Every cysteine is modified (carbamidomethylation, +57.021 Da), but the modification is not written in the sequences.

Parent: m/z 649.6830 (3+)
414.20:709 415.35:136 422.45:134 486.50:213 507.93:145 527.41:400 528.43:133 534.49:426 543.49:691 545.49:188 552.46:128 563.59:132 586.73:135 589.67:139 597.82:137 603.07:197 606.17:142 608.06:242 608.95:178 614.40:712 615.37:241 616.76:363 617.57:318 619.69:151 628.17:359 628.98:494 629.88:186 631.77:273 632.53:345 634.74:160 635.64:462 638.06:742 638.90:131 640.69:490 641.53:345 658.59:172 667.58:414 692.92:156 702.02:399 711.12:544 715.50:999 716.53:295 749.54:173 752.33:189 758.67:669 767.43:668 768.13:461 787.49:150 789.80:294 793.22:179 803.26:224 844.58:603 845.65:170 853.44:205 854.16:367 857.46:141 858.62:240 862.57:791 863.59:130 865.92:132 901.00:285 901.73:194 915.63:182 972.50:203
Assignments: 414.20 = y4, 527.41 = y5, 614.40 = y6, 715.50 = y7, 862.57 = y8, 752.33 = b7, 972.50 = b9, 543.49 = b10++, 616.76 = b11++, 667.58 = b12++, 711.12 = b13++, 767.43 = b14++, 844.58 = b16++, 901.00 = b17++, 415.35 = y4 isotope, 528.43 = y5 isotope, 615.37 = y6 isotope, 716.53 = y7 isotope, 863.59 = y8 isotope
Rank 1: AQHSQSLYGLFTSIPGLK (firm)
Modifications: none
Calculated mass: 1946.0262 Da
Error: +0.5 ppm
Organism: Bacillus subtilis
Precursor neutral mass: 1946.027 Da
Order not shown by the fragments: A1-L7, Y8-G9, P15-G16

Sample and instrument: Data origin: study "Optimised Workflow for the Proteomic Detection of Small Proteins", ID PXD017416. In terms of species, the sample is from Bacillus subtilis subsp. subtilis str. 168. The sample: strain: 168 trp+; material: cells; extract: Lys-C digest; method: LTQ Orbitrap Elite, CID. Note that fragmentation was by CID. MS2 resolution: low (0.5 m/z tolerance).